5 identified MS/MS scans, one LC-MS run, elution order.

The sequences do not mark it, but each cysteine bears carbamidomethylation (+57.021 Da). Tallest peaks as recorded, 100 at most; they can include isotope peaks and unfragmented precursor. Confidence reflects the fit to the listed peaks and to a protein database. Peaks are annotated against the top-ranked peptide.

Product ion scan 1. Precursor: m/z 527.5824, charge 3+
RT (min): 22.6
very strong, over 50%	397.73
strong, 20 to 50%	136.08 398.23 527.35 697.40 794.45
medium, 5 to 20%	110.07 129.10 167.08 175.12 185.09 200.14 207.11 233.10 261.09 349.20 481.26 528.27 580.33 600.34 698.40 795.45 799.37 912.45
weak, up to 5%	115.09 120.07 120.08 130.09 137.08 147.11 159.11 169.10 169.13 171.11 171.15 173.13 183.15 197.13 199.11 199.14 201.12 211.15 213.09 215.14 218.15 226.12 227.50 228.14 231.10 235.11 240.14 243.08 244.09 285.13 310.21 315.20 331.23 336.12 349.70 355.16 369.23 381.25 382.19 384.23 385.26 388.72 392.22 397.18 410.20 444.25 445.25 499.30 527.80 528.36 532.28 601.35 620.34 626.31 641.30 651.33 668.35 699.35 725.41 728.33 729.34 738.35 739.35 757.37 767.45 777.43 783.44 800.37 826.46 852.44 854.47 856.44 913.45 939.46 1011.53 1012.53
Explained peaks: imm(H) 110.07 | imm(Y) 136.08 | imm(Y) isotope 137.08 | y1 175.12 | a2 207.11 | b2 235.11 | y5 641.30 | y6 728.33 | y7 799.37 | y7 isotope 800.37 | y8 912.45 | y8 isotope 913.45 | y9 1011.53 | y9 isotope 1012.53
Putative peptide: YAGDYVLASHEAER (confidence 0.99)
Mods: none

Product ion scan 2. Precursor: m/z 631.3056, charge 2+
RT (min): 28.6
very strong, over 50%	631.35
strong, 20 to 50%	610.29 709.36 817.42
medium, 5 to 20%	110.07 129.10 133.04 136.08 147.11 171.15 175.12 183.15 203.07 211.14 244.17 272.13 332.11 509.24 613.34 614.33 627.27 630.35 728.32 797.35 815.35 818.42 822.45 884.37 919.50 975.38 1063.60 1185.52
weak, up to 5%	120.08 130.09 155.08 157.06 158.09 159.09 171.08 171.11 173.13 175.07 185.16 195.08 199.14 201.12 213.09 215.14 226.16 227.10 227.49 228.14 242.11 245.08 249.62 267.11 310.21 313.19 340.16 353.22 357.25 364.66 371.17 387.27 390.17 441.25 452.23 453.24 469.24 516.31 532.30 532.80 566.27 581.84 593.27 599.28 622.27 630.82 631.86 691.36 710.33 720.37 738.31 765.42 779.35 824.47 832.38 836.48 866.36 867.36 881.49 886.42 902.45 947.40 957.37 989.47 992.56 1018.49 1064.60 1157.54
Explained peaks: y1-H2O 129.10 | y1-NH3 130.09 | y1 147.11 | a2 175.07 | b2 203.07 | b3 332.11 | y6 720.37 | y7 817.42 | y7 isotope 818.42 | y10-NH3 1157.54
Putative peptide: SDELPNQLSMK (confidence 0.90)
Mods: none

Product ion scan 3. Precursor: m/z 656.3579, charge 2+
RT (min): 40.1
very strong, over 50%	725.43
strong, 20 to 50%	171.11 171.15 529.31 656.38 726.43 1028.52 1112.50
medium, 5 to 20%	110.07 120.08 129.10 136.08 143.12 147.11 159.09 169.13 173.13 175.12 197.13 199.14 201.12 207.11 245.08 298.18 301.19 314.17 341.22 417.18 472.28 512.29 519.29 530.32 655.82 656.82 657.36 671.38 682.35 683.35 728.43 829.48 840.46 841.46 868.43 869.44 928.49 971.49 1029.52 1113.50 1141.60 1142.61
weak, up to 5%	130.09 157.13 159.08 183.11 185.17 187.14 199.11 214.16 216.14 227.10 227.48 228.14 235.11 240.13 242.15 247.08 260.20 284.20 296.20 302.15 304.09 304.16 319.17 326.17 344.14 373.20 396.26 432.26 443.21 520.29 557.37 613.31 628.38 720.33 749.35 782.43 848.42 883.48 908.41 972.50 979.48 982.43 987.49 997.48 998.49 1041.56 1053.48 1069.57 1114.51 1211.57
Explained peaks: a2 143.12 | internal PV-CO 169.13 | b2 171.11 | internal SI-CO 173.13 | y1 175.12 | internal SI-H2O 183.11 | internal PV 197.13 | internal SI 201.12 | internal MD 247.08 | b3 284.20 | internal GMD 304.09 | b4 341.22 | internal LGMD 417.18 | y4 432.26 | y5-NH3 512.29 | y5 529.31 | y6 628.38 | y7 725.43 | y7 isotope 726.43 | y8 840.46 | y8 isotope 841.46 | y9 971.49 | y9 isotope 972.50 | y10 1028.52 | y10 isotope 1029.52 | y11 1141.60 | y11 isotope 1142.61
Putative peptide: AVLGMDPVPGSIR (confidence 0.99)
Mods: none
Probably mixed in: VVDEWYSLSGR, 2+, precursor 655.82. Ions: b2 199.14 | b3 314.17 | y3 319.17 | b4 443.21 | y5 519.29 | y6 682.35 | y7 868.43 | y9 1112.50 | y10 1211.57

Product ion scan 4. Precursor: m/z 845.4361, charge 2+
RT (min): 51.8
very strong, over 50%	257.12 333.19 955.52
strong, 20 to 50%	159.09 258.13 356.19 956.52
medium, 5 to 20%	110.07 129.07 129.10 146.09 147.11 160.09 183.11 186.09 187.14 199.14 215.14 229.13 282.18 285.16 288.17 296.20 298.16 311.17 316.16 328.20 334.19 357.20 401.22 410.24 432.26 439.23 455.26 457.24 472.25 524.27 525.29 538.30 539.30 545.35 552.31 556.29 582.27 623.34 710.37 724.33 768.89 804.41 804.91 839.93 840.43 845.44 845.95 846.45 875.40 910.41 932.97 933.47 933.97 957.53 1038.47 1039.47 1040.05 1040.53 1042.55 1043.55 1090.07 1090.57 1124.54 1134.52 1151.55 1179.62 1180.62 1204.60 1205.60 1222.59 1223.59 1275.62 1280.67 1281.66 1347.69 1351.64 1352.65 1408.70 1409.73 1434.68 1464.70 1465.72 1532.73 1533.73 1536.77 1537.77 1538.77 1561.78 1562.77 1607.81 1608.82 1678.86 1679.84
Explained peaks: y2-NH3 229.13 | y4 556.29 | precursor++ 845.44 | precursor++ isotope 845.95 | precursor++ 2nd isotope 846.45 | y7 875.40 | y8 1038.47 | y8 isotope 1039.47 | y9-NH3 1134.52 | y9 1151.55 | y10-H2O 1204.60 | y10-H2O isotope 1205.60 | y10 1222.59 | y10 isotope 1223.59 | y11 1351.64 | y11 isotope 1352.65 | y12 1464.70 | y13 1561.78
Putative peptide: KPLEALYGFDYFAR (confidence 0.90)
Mods: none

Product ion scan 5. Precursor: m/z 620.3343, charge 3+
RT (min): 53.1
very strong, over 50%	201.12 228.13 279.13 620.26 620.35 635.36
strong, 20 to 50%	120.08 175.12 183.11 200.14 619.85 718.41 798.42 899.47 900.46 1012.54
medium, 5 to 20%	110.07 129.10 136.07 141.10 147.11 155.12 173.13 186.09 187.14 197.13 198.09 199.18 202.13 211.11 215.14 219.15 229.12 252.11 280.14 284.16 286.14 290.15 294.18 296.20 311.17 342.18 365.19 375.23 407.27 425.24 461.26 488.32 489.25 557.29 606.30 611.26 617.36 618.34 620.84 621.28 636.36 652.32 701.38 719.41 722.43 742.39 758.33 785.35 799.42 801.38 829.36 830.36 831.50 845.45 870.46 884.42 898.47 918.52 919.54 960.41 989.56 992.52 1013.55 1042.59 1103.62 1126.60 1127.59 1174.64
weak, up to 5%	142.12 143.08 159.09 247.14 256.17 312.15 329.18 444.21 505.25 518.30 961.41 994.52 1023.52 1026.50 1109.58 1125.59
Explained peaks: y1 175.12 | a2 201.12 | a2 isotope 202.13 | b2-H2O 211.11 | b2 229.12 | b3 286.14 | internal IGSA 329.18 | y3 375.23 | b5 444.21 | y4 488.32 | b6 557.29 | y5 617.36 | y6-NH3 701.38 | y6 718.41 | y6 isotope 719.41 | y7 831.50 | y8 918.52 | y9 989.56 | y10 1103.62 | y11 1174.64
Putative peptide: DIGSALQANASLTELSLR (confidence 0.99)
Mods: none

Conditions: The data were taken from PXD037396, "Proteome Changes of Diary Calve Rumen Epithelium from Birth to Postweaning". Sample species: Bos taurus. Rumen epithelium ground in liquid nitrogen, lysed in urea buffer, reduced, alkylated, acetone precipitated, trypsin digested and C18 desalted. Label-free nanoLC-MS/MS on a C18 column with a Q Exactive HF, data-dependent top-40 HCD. Sample details: strain: Holstein; material: rumen epithelium. Proteolytic enzyme: trypsin. Instrument used: Q Exactive HF. Fragmentation used: HCD.